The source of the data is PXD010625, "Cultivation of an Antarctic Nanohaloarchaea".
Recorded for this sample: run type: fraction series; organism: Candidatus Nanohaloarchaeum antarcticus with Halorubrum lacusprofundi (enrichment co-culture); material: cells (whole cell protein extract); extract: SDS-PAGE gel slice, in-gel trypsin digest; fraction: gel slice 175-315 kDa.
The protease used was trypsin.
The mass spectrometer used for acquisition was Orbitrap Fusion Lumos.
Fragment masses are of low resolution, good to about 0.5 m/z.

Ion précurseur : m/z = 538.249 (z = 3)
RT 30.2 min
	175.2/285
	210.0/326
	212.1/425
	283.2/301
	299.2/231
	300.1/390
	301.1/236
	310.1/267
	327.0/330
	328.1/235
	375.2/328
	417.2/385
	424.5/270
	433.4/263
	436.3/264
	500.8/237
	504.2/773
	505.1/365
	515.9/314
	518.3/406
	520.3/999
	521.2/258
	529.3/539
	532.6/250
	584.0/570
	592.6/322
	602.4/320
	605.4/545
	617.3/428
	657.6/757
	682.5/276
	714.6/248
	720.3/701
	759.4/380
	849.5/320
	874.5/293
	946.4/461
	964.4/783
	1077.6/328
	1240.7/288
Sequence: GITTYIDEDTEEAR - high, 99%
PTMs: none
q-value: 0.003
Residues the ladder does not order: G1-T4, E12-A13
Ions assigned: 175.2 = y1; 375.2 = y3; 504.2 = y4; 518.3 = b5-H2O; 532.6 = precursor-H2O+++; 605.4 = y5; 720.3 = y6; 849.5 = y7; 964.4 = y8; 1077.6 = y9; 1240.7 = y10